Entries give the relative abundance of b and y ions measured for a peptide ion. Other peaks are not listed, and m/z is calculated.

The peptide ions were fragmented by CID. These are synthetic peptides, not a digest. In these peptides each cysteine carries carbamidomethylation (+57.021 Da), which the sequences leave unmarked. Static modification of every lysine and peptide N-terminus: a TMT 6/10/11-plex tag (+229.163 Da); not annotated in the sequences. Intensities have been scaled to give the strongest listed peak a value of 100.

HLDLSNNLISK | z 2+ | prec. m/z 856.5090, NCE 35
367.2291 19 b1
376.2757 47 y1
463.3078 32 y2
480.3132 17 b2
512.2747 4 b7²⁺
568.8167 11 b8²⁺
576.3918 19 y3
595.3401 100 b3
668.8748 9 b10²⁺
673.3981 9 y10²⁺
689.4759 11 y4
708.4242 17 b4
795.4562 8 b5
803.5188 21 y5
909.4991 9 b6
917.5618 17 y6
1004.5938 32 y7
1023.5421 15 b7
1117.6779 79 y8
1136.6261 17 b8
1232.7048 34 y9
1249.7102 25 b9
1336.7422 8 b10
1345.7888 28 y10

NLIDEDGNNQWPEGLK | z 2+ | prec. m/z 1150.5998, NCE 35
344.2131 4 b1
376.2757 11 y1
457.2972 12 b2
489.3598 4 y2
546.3813 24 y3
570.3813 14 b3
657.8538 1 y9²⁺
675.4238 4 y4
685.4082 56 b4
686.3646 9 y10²⁺
772.4766 100 y5
814.4508 12 b5
929.4777 82 b6
958.5559 25 y6
986.4992 3 b7
1086.6145 11 y7
1100.5421 10 b8
1200.6575 7 y8
1214.5851 11 b9
1314.7003 5 y9
1342.6437 29 b10
1371.7218 71 y10
1486.7488 12 y11
1528.7229 56 b11
1615.7914 33 y12
1625.7758 1 b12
1730.8184 15 y13
1754.8184 14 b13
1811.8397 2 b14
1843.9023 6 y14
1924.9238 12 b15
1956.9865 3 y15

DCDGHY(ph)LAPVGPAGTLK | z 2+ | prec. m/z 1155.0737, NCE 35
345.1971 6 b1
376.2757 21 y1
486.3080 1 y8²⁺
489.3598 7 y2
505.2278 6 b2
534.8344 1 y9²⁺
570.3529 2 y10²⁺
590.4075 4 y3
620.2548 56 b3
621.2466 11 b8²⁺
626.8950 2 y11²⁺
647.4290 10 y4
669.7730 3 b9²⁺
677.2762 3 b4
718.4661 4 y5
719.3072 2 b10²⁺
747.8179 3 b11²⁺
748.4098 2 y12²⁺
796.3443 6 b12²⁺
814.3351 12 b5
815.5188 19 y6
816.9393 8 y13²⁺
831.8629 5 b13²⁺
845.4500 8 y14²⁺
860.3736 11 b14²⁺
872.5403 45 y7
902.9634 6 y15²⁺
910.8975 6 b15²⁺
967.4395 11 b16²⁺
971.6087 8 y8
982.9788 14 y16²⁺
1057.3647 32 b6
1068.6615 100 y9
1139.6986 28 y10
1170.4489 11 b7
1241.4860 48 b8
1252.7826 12 y11
1338.5387 2 b9
1437.6072 20 b10
1494.6285 7 b11
1495.8123 10 y12
1591.6814 13 b12
1632.8712 5 y13
1662.7185 4 b13
1689.8927 43 y14
1719.7400 2 b14
1804.9197 3 y15
1933.8717 7 b16
1964.9503 4 y16

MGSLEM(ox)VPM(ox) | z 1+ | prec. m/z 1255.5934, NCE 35
505.2642 1 b3
618.3483 3 b4
747.3909 11 b5
894.4263 26 b6
993.4946 100 b7
1090.5474 3 b8

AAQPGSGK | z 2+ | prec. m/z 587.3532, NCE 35
301.2073 15 b1
337.7054 2 y5²⁺
372.2444 20 b2
376.2757 7 y1
433.2972 7 y2
500.3030 74 b3
520.3292 3 y3
597.3558 3 b4
654.3773 2 b5
674.4034 100 y5
741.4092 4 b6
798.4307 2 b7
802.4620 9 y6
873.4991 18 y7

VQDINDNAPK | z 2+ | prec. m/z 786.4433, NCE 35
329.2386 14 b1
376.2757 12 y1
457.2972 13 b2
473.3285 100 y2
500.7849 3 y7²⁺
544.3656 14 y3
572.3242 93 b3
622.3276 2 y9²⁺
658.4086 81 y4
685.4082 18 b4
773.4355 7 y5
799.4511 8 b5
887.4784 19 y6
914.4781 94 b6
1000.5625 55 y7
1028.5210 18 b7
1099.5581 53 b8
1115.5895 11 y8
1196.6108 3 b9
1243.6479 17 y9

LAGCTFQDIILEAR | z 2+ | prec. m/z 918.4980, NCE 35
343.2543 18 b1
375.1987 3 y3
414.2914 16 b2
415.2425 2 y7²⁺
471.3128 10 b3
488.2827 7 y4
552.8060 2 y9²⁺
601.3668 11 y5
603.3299 8 y10²⁺
631.3435 14 b4
714.4509 95 y6
732.3912 17 b5
829.4778 10 y7
879.4596 16 b6
957.5364 8 y8
1007.5182 12 b7
1104.6047 17 y9
1122.5452 100 b8
1205.6525 17 y10
1235.6292 26 b9
1348.7133 23 b10
1365.6831 9 y11
1422.7046 32 y12
1461.7974 11 b11
1493.7417 43 y13
1590.8398 21 b12
1661.8770 7 b13

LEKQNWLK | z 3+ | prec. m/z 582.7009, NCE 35
338.2232 2 y3²⁺
343.2543 16 b1
376.2757 94 y1
415.2810 37 b3²⁺
472.2969 27 b2
479.3103 51 b4²⁺
489.3598 71 y2
536.3318 100 b5²⁺
629.3714 92 b6²⁺
637.9029 71 y6²⁺
675.4391 31 y3
685.9135 80 b7²⁺
702.4242 80 y7²⁺
789.4821 29 y4
829.5547 4 b3
917.5406 10 y5

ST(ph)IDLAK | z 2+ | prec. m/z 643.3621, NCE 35
317.2022 6 b1
376.2757 50 y1
447.3128 16 y2
485.2646 3 y6²⁺
498.2162 24 b2
560.3969 54 y3
611.3003 63 b3
675.4238 35 y4
726.3273 28 b4
788.5079 100 y5
839.4113 9 b5
910.4484 10 b6
969.5219 1 y6

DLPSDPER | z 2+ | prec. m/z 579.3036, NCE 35
175.1190 4 y1
345.1971 5 b1
401.2143 86 y3
458.2812 6 b2
700.3260 2 y6
757.3929 100 b5
813.4101 4 y7
983.4883 3 b7

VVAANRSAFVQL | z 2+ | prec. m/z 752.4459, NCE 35
260.1605 2 y2
329.2386 23 b1
359.2289 2 y3
420.7663 5 b6²⁺
428.3070 18 b2
464.2823 2 b7²⁺
499.3441 18 b3
570.3813 8 b4
573.3351 21 b9²⁺
588.3302 3 y11²⁺
622.8693 42 b10²⁺
664.3665 8 y6
684.4242 5 b5
686.8986 100 b11²⁺
820.4676 3 y7
840.5253 3 b6
927.5573 1 b7
934.5105 8 y8
998.5944 5 b8
1005.5476 13 y9
1076.5847 24 y10
1145.6628 11 b9
1175.6531 39 y11
1244.7313 18 b10

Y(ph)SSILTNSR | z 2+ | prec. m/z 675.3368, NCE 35
262.1510 13 y2
376.1939 24 y3
473.1999 22 b1
477.2416 56 y4
560.2319 11 b2
590.3256 64 y5
647.2639 13 b3
703.4097 13 y6
760.3480 57 b4
790.4418 14 y7
873.4321 100 b5
877.4738 34 y8
974.4797 7 b6
1088.5227 26 b7
1175.5547 19 b8

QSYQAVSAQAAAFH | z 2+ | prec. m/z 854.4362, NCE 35
303.1452 14 y2
358.2288 8 b1
374.1823 16 y3
445.2194 14 y4
516.2565 9 y5
608.3242 11 b3
644.3151 5 y6
715.3522 9 y7
736.3827 25 b4
802.3842 30 y8
807.4199 39 b5
901.4526 5 y9
906.4882 100 b6
972.4897 8 y10
993.5203 17 b7
1064.5574 19 b8
1100.5483 3 y11
1192.6160 28 b9
1263.6117 36 y12
1334.6902 41 b11
1350.6437 6 y13
1405.7273 59 b12
1552.7958 59 b13